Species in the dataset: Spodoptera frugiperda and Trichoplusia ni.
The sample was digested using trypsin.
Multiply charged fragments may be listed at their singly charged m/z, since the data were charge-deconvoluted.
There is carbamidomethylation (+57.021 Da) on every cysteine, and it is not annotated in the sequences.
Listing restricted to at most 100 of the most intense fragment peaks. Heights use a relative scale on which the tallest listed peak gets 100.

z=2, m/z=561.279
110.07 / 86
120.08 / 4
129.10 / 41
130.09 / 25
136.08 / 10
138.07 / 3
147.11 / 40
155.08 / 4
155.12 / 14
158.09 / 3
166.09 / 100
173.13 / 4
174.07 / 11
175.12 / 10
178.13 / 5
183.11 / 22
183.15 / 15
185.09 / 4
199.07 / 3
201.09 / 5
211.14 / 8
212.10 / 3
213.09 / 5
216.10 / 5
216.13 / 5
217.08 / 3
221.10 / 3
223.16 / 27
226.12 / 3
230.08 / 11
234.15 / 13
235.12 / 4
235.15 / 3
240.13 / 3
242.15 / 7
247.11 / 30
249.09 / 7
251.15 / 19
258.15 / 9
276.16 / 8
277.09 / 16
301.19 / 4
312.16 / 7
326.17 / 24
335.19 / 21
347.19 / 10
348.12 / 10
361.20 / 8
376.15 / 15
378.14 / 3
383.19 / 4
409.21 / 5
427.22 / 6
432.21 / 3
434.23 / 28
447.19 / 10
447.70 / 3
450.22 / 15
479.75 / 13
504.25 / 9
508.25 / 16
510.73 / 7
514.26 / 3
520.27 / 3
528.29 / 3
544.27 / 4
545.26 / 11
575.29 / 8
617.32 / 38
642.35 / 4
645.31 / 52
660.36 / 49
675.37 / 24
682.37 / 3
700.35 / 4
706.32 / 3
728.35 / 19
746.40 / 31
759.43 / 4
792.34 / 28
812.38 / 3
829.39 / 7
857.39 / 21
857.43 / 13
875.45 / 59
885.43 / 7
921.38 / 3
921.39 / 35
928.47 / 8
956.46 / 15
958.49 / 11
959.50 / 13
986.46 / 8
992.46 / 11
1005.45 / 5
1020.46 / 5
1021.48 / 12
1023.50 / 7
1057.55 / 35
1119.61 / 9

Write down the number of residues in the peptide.
10 residues.

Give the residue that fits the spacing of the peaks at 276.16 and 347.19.
Delta = 71.03; match: alanine (A) (residue mass 71.04).

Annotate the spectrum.
147.11 is y1; 276.16 is y2; 347.19 is y3; 434.23 is y4; 675.37 is y6; 746.40 is y7; 875.45 is y8; 247.11 is b2; 376.15 is b3; 447.19 is b4; 129.10 is y1-H2O; 130.09 is y1-NH3; 258.15 is y2-H2O; 544.27 is y5-H2O; 545.26 is y5-NH3; 857.43 is y8-H2O; 958.49 is y9-CH4SO; 1005.45 is y9-NH3; 183.11 is b2-CH4SO; 312.16 is b3-CH4SO; 383.19 is b4-CH4SO; 348.12 is int(M(ox)EA)

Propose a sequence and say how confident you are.
1. VM(ox)EALQSAEK	0.99